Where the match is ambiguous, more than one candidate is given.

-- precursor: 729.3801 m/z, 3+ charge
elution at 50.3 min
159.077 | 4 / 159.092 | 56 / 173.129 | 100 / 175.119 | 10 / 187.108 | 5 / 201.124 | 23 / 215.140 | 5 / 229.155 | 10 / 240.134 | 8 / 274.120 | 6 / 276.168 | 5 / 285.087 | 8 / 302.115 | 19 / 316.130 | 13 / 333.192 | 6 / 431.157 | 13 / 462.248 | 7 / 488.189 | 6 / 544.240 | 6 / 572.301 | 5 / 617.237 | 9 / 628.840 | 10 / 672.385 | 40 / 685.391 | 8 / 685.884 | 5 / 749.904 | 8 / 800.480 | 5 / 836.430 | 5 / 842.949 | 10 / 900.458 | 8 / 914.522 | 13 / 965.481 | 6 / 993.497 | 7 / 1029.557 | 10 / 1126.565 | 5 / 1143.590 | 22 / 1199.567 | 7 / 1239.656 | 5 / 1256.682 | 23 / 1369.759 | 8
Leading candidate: TVWDWEILNDNKPIWTR - 0.99
PTMs: none; Formula: C102H148N26O28; Theoretical neutral mass: 2185.0956 Da; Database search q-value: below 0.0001; Stretches of unproven order: T1-V2, P13-I14
Marked peaks:
mz,ion
159.09,immonium W
173.13,a2
175.12,y1
201.12,b2
274.12,WD-CO internal
276.17,y2
302.12,WD internal
316.13,WE internal
431.16,DWE internal
462.25,y3
544.24,DWEI internal
572.30,y9++
617.24,WDWE internal
628.84,y10++
672.39,y5
685.39,y11++
749.90,y12++
800.48,y6
842.95,y13++
900.46,y14++
914.52,y7
993.50,y15++
1029.56,y8
1126.57,y9-NH3
1143.59,y9
1239.66,y10-NH3
1256.68,y10
1369.76,y11

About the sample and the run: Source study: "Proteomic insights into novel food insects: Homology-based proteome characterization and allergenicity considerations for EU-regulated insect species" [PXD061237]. Experimental condition: material: dried whole insect powder. The protease here was trypsin. Acquired on Q Exactive HF.